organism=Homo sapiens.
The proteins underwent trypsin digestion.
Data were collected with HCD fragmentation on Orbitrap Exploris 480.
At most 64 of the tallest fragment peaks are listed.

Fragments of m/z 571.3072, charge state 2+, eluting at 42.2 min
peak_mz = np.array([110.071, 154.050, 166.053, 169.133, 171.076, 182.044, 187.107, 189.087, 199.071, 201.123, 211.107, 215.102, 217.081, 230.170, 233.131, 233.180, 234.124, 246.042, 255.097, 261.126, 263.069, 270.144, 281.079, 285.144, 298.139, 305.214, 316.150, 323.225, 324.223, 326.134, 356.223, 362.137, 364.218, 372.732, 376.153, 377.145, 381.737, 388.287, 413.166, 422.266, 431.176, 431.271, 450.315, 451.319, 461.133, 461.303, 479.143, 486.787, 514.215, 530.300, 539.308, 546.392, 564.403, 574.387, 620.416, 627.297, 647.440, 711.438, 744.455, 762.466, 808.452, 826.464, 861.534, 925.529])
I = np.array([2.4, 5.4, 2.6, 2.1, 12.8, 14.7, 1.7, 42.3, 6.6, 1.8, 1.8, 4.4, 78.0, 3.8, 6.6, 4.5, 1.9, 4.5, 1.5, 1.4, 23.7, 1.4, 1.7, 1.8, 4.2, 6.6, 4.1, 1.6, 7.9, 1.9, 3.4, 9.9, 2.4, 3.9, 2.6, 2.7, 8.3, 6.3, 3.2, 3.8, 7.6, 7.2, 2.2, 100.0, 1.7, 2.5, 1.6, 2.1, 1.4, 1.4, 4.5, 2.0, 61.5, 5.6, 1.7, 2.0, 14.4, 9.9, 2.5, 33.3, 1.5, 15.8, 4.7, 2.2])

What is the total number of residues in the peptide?
Residues: 7.

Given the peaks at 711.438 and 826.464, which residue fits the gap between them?
The interval measures 115.026 and matches aspartate (D), residue mass 115.027.

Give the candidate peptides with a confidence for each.
SEVDM[Oxidation]LK[TMTpro] - very strong, 99%

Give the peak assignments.
451.319 y_1+, 217.081 b_2+, 564.403 y_2+, 189.087 a_2+, 762.466 y_4-CH4SO+, 263.069 internal DM[Oxidation], 826.464 y_4+, 647.440 y_3-CH4SO+, 362.137 internal VDM[Oxidation], 711.438 y_3+, 431.176 b_4+, 305.214 intact tag, 199.071 b_2-H2O+, 233.131 internal M[Oxidation]L-CO, 861.534 y_5-CH4SO+, 539.308 precursor-CH4SO++, 215.102 internal VD, 298.139 b_3-H2O+, 316.150 b_3+, 413.166 b_4-H2O+, 376.153 internal DM[Oxidation]L, 925.529 y_5+, 627.297 b_6-CH4SO+, 546.392 y_2-H2O+, 187.107 internal VD-CO, 808.452 y_4-H2O+, 261.126 internal M[Oxidation]L, 514.215 b_5-CH4SO+

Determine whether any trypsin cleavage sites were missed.
It has none.

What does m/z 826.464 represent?
mz=826.464; ion=y_4+; description=the last 4 residues (DMLK), charge 1+